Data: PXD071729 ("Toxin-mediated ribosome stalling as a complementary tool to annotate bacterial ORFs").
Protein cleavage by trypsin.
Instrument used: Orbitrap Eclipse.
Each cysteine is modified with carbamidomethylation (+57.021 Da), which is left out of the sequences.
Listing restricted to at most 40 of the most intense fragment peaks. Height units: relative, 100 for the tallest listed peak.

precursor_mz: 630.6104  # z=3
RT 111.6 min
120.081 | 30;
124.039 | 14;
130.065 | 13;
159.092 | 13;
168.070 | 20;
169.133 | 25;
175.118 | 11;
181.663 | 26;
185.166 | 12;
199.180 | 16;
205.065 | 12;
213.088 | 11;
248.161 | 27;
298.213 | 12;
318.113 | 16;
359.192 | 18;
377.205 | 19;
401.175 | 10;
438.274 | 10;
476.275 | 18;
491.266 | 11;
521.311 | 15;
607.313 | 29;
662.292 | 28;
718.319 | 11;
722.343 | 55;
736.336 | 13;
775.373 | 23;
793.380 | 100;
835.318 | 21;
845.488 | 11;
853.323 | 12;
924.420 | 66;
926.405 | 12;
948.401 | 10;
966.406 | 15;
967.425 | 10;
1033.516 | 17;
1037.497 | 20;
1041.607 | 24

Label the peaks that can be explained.
- y2 +TK, 248.161
- y3 +E, 377.205
- y4 +V, 476.275
- y5 +M, 607.313
- y6 +D, 722.343
- y7 +A, 793.380
- y8 +M, 924.420
- y9 +L, 1037.497
- b2 +GM(ox), 205.065
- b7, 853.323
- b8 +L, 966.406
- y3-H2O, 359.192
- y7-H2O, 775.373
- b7-H2O, 835.318
- b8-H2O, 948.401
- internal MAD, 318.113
- imm(W), 159.092

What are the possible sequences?
GM(ox)WTMTELMADMVETK
Confidence in the match: 0.90
Runners-up: GMWTM(ox)TELMADMVETK (0.10)
Too few site-determining ions to place the modification firmly.

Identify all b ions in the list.
b2, b7 and b8.